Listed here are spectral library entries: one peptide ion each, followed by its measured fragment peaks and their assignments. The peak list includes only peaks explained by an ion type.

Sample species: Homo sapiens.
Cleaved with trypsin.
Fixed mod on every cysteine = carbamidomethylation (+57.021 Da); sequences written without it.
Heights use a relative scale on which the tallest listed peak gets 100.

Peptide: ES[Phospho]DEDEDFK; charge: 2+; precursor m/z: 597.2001
mz 314.0939 abund 39 (b3-H3PO4)
mz 409.2041 abund 33 (y3)
mz 523.1070 abund 42 (b4-H2O)
mz 538.2439 abund 21 (y4)
mz 548.2117 abund 69 (p-H3PO4^2+)
mz 653.2739 abund 100 (y5)
mz 782.3281 abund 58 (y6)
mz 897.3492 abund 17 (y7)
mz 966.3715 abund 10 (y8-H3PO4)
mz 1064.3395 abund 19 (y8)
Conf.: firm